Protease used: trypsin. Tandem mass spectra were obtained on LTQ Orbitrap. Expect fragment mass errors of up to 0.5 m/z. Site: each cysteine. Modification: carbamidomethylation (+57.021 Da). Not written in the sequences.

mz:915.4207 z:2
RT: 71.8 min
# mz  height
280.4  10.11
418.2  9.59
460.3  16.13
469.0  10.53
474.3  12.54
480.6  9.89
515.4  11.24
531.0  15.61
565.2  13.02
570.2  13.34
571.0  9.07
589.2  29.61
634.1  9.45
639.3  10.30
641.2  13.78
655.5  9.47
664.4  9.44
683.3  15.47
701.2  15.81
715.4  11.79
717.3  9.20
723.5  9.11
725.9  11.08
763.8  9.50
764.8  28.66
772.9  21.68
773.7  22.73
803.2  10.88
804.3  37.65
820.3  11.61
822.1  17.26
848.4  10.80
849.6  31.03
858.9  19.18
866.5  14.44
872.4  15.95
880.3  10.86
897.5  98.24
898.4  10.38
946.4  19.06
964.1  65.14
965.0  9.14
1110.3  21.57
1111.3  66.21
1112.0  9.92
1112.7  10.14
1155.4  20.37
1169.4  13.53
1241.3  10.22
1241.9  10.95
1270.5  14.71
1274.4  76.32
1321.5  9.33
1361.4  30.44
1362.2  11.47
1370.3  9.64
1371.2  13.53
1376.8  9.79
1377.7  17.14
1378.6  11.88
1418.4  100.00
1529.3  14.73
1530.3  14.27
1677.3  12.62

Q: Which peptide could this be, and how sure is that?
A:
1. LGIQGSYFCSQECFK(+6.02) | 99%

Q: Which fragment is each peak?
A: 1418.4 y11 | 1274.4 y9 | 1111.3 y8 | 964.1 y7 | 804.3 y6 | 1361.4 y10 | 589.2 y4 | 773.7 y12^2 | 858.9 y14^2 | 460.3 y3 | 866.5 b8 | 1362.2 y10+i | 848.4 b8-H2O | 469.0 b5 | 1241.3 b11 | 1370.3 b12 | 717.3 y5 | 965.0 y7+i

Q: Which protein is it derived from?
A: Methionine aminopeptidase 1 (Metap1, Q8BP48), residues 28 to 42.